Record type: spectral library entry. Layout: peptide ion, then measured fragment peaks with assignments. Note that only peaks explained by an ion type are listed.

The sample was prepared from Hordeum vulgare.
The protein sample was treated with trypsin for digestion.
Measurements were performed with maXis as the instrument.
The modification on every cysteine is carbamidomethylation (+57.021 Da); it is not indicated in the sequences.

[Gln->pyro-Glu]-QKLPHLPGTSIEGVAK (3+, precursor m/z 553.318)
[958.53 41] (y10); [940.51 8] (y10-H2O); [861.47 21] (y9); [854.50 8] (b8); [804.46 13] (y8); [703.40 34] (y7)
[700.42 65] (b6); [672.42 32] (a6); [616.37 27] (y6); [587.33 100] (b5); [569.33 9] (b5-H2O); [559.34 21] (a5)
[521.79 8] (b10(2+)); [503.28 65] (y5); [486.26 8] (y5-NH3); [485.28 9] (y5-H2O); [479.77 30] (y10(2+)); [470.76 20] (y10-H2O(2+))
[427.75 8] (b8(2+)); [374.24 25] (y4); [353.22 24] (b3); [350.71 14] (b6(2+)); [348.21 22] (int. LPH); [335.21 17] (b3-H2O)
[325.23 9] (a3); [294.17 22] (b5(2+))
Est. probability: 99%

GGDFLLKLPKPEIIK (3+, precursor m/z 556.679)
[937.61 17] (y8); [919.60 27] (y8-H2O); [844.50 26] (b8); [824.53 64] (y7); [806.51 26] (y7-H2O); [731.41 16] (b7)
[727.47 14] (y6); [678.42 14] (int. PKPEII); [603.31 22] (b6); [599.38 100] (y5); [575.32 17] (a6); [490.24 72] (b5)
[462.24 48] (a5); [453.27 29] (int. PEII); [377.15 60] (b4); [376.19 37] (int. DFL); [373.28 22] (y3); [355.27 33] (y3-H2O)
[349.15 54] (a4); [340.19 39] (int. PEI); [320.13 20] (int. GDF)
Est. probability: 99%

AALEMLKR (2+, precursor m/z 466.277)
[789.47 47] (y6); [676.38 100] (y5); [658.37 24] (y5-H2O); [547.34 87] (y4); [530.31 10] (y4-NH3); [416.30 35] (y3)
[399.28 8] (y3-NH3); [374.18 12] (int. LEM); [329.69 4] (y5-H2O(2+)); [303.21 18] (y2); [286.19 22] (y2-NH3)
Est. probability: 99%

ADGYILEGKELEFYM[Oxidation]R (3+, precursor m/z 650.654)
[1003.46 16] (y7); [874.42 26] (y6); [810.41 14] (y6-CH4SO); [772.40 18] (y12(2+)); [761.33 39] (y5); [715.86 23] (y11(2+))
[697.33 20] (y5-CH4SO); [659.32 9] (y10(2+)); [633.33 15] (b6); [632.29 74] (y4); [594.80 18] (y9(2+)); [568.29 26] (y4-CH4SO)
[520.24 39] (b5); [502.23 25] (y7(2+)); [492.25 35] (a5); [485.22 50] (y3); [449.21 20] (int. DGYI); [444.21 8] (int. EGKE)
[428.25 13] (int. LEGK); [421.22 20] (y3-CH4SO); [407.16 100] (b4); [389.15 34] (b4-H2O); [379.16 91] (a4); [336.12 38] (int. DGY)
[334.18 29] (int. GYI); [322.15 13] (y2); [315.17 12] (int. EGK); [258.16 7] (y2-CH4SO)
Est. probability: 99%